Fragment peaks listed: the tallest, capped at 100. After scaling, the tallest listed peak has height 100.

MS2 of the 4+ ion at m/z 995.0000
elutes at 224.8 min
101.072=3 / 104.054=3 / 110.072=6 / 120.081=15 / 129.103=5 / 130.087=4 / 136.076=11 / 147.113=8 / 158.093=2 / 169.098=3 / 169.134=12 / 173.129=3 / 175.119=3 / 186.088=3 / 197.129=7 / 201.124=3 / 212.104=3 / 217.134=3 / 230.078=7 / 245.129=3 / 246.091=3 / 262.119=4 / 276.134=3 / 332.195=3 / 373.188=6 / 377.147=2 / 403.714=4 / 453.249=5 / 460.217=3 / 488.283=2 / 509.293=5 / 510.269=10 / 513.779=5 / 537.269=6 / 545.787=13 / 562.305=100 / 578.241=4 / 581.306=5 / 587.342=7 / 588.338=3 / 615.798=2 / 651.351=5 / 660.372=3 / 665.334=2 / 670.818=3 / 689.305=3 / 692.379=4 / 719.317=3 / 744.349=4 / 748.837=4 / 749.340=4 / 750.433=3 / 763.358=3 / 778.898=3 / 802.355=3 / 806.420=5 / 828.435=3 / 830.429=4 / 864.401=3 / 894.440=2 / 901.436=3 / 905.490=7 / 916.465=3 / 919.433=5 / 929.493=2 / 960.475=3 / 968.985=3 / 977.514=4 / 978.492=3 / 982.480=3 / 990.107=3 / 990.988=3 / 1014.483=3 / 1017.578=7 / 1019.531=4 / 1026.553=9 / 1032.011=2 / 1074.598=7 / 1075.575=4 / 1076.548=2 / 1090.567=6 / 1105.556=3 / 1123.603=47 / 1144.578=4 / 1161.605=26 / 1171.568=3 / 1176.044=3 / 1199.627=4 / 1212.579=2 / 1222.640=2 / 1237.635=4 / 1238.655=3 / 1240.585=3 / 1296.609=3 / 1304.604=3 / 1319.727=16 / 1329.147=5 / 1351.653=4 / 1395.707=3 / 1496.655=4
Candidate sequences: {"PLHSSGINVNAAPFQSMQTVFNMNAPVPPVNEPETLK with an M+1 precursor": "80%", "PLHSSGINVNAAPFQSMQTVFN(deam)MNAPVPPVNEPETLK": "5%"}
Annotated peaks (top candidate): 101.072 imm Q, 104.054 imm M, 110.072 imm H, 120.081 imm F, 129.103 y1-H2O, 130.087 y1-NH3, 147.113 y1, 158.093 int. NA-CO, 169.098 int. AP, 169.134 int. PV-CO, 173.129 int. TV-CO, 186.088 int. NA, 197.129 int. PV, 201.124 int. TV, 217.134 int. PF-CO, 245.129 int. PF, 246.091 int. NM, 262.119 int. FN, 276.134 int. FQ, 373.188 int. PFQ, 403.714 b8++, 453.249 b9++, 510.269 b10++, 513.779 y9++, 537.269 b11-NH3++, 545.787 b11++, 562.305 y10++, 581.306 b12++, 587.342 y5, 660.372 y12++, 692.379 b7, 719.317 int. PFQSMQ, 806.420 b8, 830.429 y7, 905.490 b9, 929.493 y8, 982.480 b19-NH3++, 990.988 b19++, 1019.531 b10, 1026.553 y9, 1032.011 b20-NH3++, 1090.567 b11, 1123.603 y10, 1144.578 b12-NH3, 1161.605 b12, 1319.727 y12, 1329.147 b25++

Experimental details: The sample originates from Homo sapiens. Sample details: material: cells; extract: HLA class I bound peptides (immunoprecipitation); fraction: SCX fraction 3. Fragmentation = HCD.